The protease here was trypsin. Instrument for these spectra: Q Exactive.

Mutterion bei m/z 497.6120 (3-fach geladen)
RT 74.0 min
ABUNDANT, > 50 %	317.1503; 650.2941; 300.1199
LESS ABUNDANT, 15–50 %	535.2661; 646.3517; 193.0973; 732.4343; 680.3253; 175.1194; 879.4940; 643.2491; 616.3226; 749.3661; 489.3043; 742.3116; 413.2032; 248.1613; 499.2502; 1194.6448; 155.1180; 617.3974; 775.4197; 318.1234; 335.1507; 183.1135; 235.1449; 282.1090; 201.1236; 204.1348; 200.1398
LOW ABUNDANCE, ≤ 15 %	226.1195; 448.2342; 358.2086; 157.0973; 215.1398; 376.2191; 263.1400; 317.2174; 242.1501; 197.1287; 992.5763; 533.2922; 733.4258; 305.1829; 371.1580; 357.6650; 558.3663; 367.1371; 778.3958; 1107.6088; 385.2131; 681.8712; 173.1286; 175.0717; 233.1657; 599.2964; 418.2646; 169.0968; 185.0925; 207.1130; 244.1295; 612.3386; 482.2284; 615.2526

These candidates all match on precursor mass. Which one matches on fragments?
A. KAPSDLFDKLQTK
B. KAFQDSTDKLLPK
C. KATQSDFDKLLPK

A fits best. Matched ions (b and y): 14 for A, 3 for B and 3 for C.

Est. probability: 99%
Marked peaks: {"b(2)-NH3": 183.1135, "b(2)": 200.1398, "y(2)": 248.1613, "internal-PSD-H2O": 282.1090, "internal-PSD": 300.1199, "y(3)-H2O": 358.2086, "internal-APSD": 371.1580, "y(3)": 376.2191, "internal-PSDL": 413.2032, "b(5)-NH3": 482.2284, "y(4)": 489.3043, "b(5)": 499.2502, "b(6)": 612.3386, "y(5)": 617.3974, "y(11)^2+": 646.3517, "y(12)^2+": 681.8712, "y(6)": 732.4343, "y(7)": 879.4940, "y(8)": 992.5763, "y(9)": 1107.6088, "y(10)": 1194.6448}